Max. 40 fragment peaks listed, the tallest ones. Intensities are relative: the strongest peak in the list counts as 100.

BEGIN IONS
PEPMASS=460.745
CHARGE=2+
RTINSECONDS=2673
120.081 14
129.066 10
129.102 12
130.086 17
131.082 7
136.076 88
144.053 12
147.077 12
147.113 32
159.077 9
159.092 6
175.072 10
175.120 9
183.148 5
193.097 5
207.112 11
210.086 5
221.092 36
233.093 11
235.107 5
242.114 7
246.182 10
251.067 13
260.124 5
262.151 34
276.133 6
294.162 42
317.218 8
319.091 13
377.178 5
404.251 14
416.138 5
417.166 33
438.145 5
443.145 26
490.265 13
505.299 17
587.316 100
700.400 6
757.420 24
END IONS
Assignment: YGLPLDSR
P(correct): 99%
Theoretical neutral mass: 919.4763 Da
Intensity explained: 52%
Bond coverage: 7 of 7
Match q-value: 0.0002
Protein match: DNA, SC003 (AO090003000638, Q2UKW9)
Position in protein: 697-704
Species: Aspergillus oryzae
Precursor neutral mass: 919.475 Da
Order not shown by the fragments: none
Ion assignments: 136.076 = immonium Y, 175.120 = y1, 193.097 = a2, 221.092 = b2, 262.151 = y2, 294.162 = y5++, 377.178 = y3, 490.265 = y4, 587.316 = y5, 700.400 = y6, 757.420 = y7

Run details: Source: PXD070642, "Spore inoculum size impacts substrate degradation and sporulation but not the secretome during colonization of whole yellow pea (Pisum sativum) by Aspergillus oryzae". The study's record names Lathyrus oleraceus and Aspergillus oryzae RIB40. Proteins were digested with trypsin. Data were collected on Orbitrap Exploris 480.